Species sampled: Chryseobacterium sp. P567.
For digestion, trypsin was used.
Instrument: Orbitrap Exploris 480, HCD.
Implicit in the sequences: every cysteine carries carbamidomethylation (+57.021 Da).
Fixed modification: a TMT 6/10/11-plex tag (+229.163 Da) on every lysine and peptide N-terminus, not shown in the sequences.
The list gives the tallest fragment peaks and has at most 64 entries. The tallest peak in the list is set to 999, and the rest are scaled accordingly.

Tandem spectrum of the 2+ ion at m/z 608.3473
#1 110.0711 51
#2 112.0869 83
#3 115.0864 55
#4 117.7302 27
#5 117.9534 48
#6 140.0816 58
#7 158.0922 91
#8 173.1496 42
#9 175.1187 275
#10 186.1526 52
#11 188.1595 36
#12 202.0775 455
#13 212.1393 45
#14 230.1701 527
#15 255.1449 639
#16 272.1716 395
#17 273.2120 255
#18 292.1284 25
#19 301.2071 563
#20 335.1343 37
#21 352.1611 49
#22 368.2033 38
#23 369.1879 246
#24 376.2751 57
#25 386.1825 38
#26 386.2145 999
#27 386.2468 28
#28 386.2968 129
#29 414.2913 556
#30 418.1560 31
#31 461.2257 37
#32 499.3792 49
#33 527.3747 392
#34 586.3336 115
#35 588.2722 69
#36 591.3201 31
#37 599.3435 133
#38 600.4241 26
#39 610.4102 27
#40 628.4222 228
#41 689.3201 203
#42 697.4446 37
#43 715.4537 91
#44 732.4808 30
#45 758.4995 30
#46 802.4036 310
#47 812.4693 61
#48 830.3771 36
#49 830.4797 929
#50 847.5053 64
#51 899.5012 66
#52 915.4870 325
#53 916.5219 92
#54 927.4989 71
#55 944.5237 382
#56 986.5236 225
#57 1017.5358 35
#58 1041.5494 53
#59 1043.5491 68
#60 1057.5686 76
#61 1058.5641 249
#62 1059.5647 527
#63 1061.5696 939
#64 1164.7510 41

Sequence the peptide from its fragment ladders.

With a charge of 2+, the precursor at m/z 608.3473 amounts to 1214.680 Da as a neutral molecule.

With water plus a proton (19.018) as the starting point, the y ladder from the C-terminus reads:
y1 175.1187: +156.1009 = R
y2 272.1716: +97.0529 = P
y3 386.2145: +114.0429 = N
y5 588.2722: +202.0577 = a gap that may be A + M, or D + S (this step gives no order)
y6 689.3201: +101.0479 = T
y7 802.4036: +113.0835 = L/I
y8 915.4870: +113.0834 = L/I
Delta (MH+ - last y): 300.20 = A with the terminal +229.16

In the b series, reading runs from the N-terminus and begins at a proton (1.007):
b1 301.2071: +300.1998 = A with the terminal +229.16
b2 414.2913: +113.0842 = L/I
b3 527.3747: +113.0834 = L/I
b4 628.4222: +101.0475 = T
b5 715.4537: +87.0315 = S
b6 830.4797: +115.0260 = D
b7 944.5237: +114.0440 = N
Delta mass, final b ion to full peptide (MH+ minus water): 253.15 = a gap that may be P + R (this step gives no order)

The match is the peptide AIITSDNPR. Its calculated mass is 1214.682 Da. The mass differences alone cannot distinguish L from I.

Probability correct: 0.99
What each peak is:
  112.0869 immonium R-NH3
  158.0922 y1-NH3
  175.1187 y1
  230.1701 cleaved tag
  255.1449 y2-NH3
  272.1716 y2
  273.2120 a1
  301.2071 b1
  368.2033 y3-H2O
  369.1879 y3-NH3
  386.2145 y3
  386.2968 a2
  414.2913 b2
  418.1560 internal TSDN
  499.3792 a3
  527.3747 b3
  588.2722 y5
  599.3435 precursor-H2O^2+
  600.4241 a4
  610.4102 b4-H2O
  628.4222 b4
  689.3201 y6
  697.4446 b5-H2O
  715.4537 b5
  802.4036 y7
  812.4693 b6-H2O
  830.4797 b6
  915.4870 y8
  927.4989 b7-NH3
  944.5237 b7